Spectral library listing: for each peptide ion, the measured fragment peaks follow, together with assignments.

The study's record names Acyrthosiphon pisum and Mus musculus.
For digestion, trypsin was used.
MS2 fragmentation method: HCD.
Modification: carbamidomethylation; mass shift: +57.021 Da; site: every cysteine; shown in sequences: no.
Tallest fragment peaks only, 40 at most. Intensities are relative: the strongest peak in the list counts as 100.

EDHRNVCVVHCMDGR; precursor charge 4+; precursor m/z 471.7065
110.071 100 imm. H
112.087 6 imm. R-NH3
116.016 5
123.988 5
129.102 6
129.138 7
130.135 9
133.043 23 imm. C(cam)
138.091 8
158.092 6 y1-NH3
165.004 15
175.119 9 y1
178.053 7
210.025 71
216.080 4
232.111 7 internal VC-CO
232.140 39 y2
260.106 4 internal VC
298.097 6 internal HC
303.641 4
317.638 5 b5-H2O²⁺
347.167 13 y3
353.175 9
367.172 5 b6-H2O²⁺
388.152 12 y6²⁺
401.683 9
410.689 4 y13⁴⁺
433.190 9
439.767 20
447.188 12 b7-H2O²⁺
456.193 7 b7²⁺
478.207 16 y4
621.211 4 y5-NH3
634.268 5 b5-H2O
638.238 37 y5
645.411 5
775.296 17 y6
865.444 5
874.365 7 y7
1091.504 4 b9-H2O
Estimated probability: 0.99

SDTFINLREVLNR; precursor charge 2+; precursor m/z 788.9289
110.071 27
120.081 31 imm. F
126.128 25
127.125 34
127.131 36
128.128 42
134.148 22
136.076 42
167.019 13
175.119 54 y1
178.053 26
203.066 12 b2
210.025 24
221.128 10
286.103 14 b3-H2O
304.114 23 b3
305.214 10
433.172 12 b4-H2O
451.183 9 b4
451.320 9
501.314 10 y4
533.325 22
630.357 12 y5
679.383 9 y11-NH3²⁺
687.896 100 y11²⁺
696.389 41
766.914 8
769.431 13 y6-NH3
779.920 10 prec-H2O²⁺
780.413 21 prec-NH3²⁺
882.515 12 y7-NH3
892.509 8
979.533 9
996.559 49 y8-NH3
1076.537 8 b9
1109.643 27 y9-NH3
1256.709 9 y10-NH3
1402.733 13 b12
1420.744 16
1422.747 12
Estimated probability: 0.99

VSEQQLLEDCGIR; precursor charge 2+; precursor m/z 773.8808
110.071 7
126.128 8
127.125 12
127.131 16
128.128 18
129.066 11
130.141 8
131.138 13
134.148 11
159.113 8 a2
169.097 9 b2-H2O
175.119 24 y1
178.053 8
187.108 9 b2
210.025 7
217.082 12 internal SE
240.098 23 internal EQ-H2O
257.124 12 internal QQ
258.109 8 internal EQ
298.140 11 b3-H2O
345.141 11 internal SEQ
345.224 7 y3
353.182 8
368.157 9
444.209 7 b4
505.255 53 y4
607.304 9 y10-H2O²⁺
620.282 31 y5
731.313 7 y6-H2O
749.324 64 y6
862.409 100 y7
975.493 81 y8
1085.542 9 y9-H2O
1086.526 22 y9-NH3
1103.552 46 y9
1214.583 15 y10-NH3
1231.610 15 y10
1360.652 7 y11
1391.769 11
1447.686 7 y12
Estimated probability: 0.99